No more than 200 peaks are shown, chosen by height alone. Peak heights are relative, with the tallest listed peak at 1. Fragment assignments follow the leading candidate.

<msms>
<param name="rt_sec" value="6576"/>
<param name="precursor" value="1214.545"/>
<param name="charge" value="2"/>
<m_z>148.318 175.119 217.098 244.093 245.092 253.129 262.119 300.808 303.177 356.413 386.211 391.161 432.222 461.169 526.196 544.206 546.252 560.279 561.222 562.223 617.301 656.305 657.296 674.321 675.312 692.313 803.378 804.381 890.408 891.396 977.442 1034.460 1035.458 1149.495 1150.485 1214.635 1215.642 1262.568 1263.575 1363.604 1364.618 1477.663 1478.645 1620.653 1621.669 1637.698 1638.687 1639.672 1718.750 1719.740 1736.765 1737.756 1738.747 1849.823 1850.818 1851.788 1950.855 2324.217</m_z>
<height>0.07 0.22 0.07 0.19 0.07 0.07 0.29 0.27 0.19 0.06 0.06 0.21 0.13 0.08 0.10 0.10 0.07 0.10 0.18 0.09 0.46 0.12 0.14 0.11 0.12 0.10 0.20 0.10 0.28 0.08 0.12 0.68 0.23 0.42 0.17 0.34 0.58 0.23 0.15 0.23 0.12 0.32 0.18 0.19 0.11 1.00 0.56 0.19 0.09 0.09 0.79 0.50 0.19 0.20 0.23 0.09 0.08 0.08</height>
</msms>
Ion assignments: 175.119 is y1, 303.177 is y2, 432.222 is y3, 560.279 is y4, 617.301 is y5, 803.378 is y6, 890.408 is y7, 977.442 is y8, 1034.460 is y9, 1149.495 is y10, 1262.568 is y11, 1477.663 is y13, 1637.698 is y14, 1736.765 is y15, 262.119 is b2, 391.161 is b3, 1620.653 is y14-NH3, 1718.750 is y15-H2O, 245.092 is b2-NH3, 461.169 is b4-NH3, 561.222 is b5-H2O, 674.321 is b6-H2O, 1851.788 is b17-NH3, 244.093 is int NE, 562.223 is b5-H2O iso1, 804.381 is y6 iso1, 1035.458 is y9 iso1, 1263.575 is y11 iso1, 1621.669 is y14-NH3 iso1, 1719.740 is y15-H2O iso1, 1737.756 is y15 iso1, 1738.747 is y15 iso2
What it could be:
1) FNESTIVC[+57.0215]NTLDGSSWGQEQR	99%
Elemental formula: C101H154N30O38S; Calculated mass: 2427.0761 Da

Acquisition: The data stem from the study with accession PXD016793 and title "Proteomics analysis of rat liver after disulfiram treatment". organism=Rattus norvegicus. Experimental condition: strain: Sprague-Dawley; material: liver; treatment: disulfiram; dose: 100 mg/kg body weight; medium: standard diet; time: 12 weeks. Cleavage enzyme: trypsin. Tandem mass spectra were obtained on Q Exactive by means of HCD fragmentation.